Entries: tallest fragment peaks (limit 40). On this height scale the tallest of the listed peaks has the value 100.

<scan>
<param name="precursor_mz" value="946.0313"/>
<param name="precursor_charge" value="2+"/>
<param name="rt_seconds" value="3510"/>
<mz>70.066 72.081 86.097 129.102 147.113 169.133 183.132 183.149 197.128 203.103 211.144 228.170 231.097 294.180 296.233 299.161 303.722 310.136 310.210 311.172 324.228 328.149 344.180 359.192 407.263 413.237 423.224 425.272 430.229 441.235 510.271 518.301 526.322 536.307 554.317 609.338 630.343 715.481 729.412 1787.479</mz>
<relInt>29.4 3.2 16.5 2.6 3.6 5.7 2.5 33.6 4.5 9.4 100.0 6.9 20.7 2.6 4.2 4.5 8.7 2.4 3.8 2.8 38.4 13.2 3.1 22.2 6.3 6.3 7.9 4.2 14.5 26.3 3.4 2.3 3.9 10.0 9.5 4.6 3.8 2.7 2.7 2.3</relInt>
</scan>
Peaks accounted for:
147.11: y1+ +K
359.19: y3+ +PD
430.23: y4+ +A
630.34: y6+ +SI
729.41: y7+ +V
231.10: b2+ +TE
328.15: b3+ +P
441.24: b4+ +L
554.32: b5+ +L
129.10: y1-H2O+
310.14: b3-H2O+
423.22: b4-H2O+
536.31: b5-H2O+
203.10: a2+
413.24: a4+
526.32: a5+
169.13: int PV-CO
183.15: int PL-CO
197.13: int PV
211.14: int PL
310.21: int LPV
311.17: int PVN
324.23: int PLL
609.34: int PVNQAV
70.07: Imm-P
72.08: Imm-V
86.10: Imm-L/I
Candidates:
  TEPLLPVNQAVVSIAPDK 99%
PTMs: none; Calculated monoisotopic mass: 1890.0462 Da; Bonds covered: 9 of 17; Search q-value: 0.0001; Observed mass: 1890.048 Da; Residues the ladder does not order: T1-E2, P6-V11, S13-I14, P16-D17

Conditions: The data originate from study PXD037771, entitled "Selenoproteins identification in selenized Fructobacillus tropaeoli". The sample comes from Fructobacillus tropaeoli. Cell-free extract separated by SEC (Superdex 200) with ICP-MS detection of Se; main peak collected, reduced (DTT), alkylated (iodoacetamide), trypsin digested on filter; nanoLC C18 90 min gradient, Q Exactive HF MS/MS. Conditions of this sample: strain: CRL 2034; material: cell-free extract; medium: MRSf; time: 24 h growth; extract: size-exclusion chromatography selenium peak fraction, trypsin digest. Enzyme used for proteolysis: trypsin. MS/MS on Q Exactive HF, fragmentation by HCD.